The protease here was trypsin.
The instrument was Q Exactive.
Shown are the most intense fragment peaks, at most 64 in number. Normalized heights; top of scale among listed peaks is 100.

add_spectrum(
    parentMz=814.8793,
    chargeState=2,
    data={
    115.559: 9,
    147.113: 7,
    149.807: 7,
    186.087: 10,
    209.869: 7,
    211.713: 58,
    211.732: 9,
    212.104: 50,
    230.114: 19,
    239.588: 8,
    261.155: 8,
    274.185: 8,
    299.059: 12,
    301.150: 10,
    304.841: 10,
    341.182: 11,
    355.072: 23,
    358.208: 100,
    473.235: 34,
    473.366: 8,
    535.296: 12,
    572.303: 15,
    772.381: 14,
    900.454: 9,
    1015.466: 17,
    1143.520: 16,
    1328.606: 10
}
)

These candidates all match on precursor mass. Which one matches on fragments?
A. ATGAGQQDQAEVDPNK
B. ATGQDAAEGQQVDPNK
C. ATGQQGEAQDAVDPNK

(A)

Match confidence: very high, 99%
Fragment matches:
mz,ion
147.113,y1
186.087,int(GQ)
212.104,b3-H2O
230.114,b3
261.155,y2
301.150,b4
341.182,y3-NH3
358.208,y3
473.235,y4
572.303,y5
772.381,y7
1015.466,y9
1143.520,y10
1328.606,y12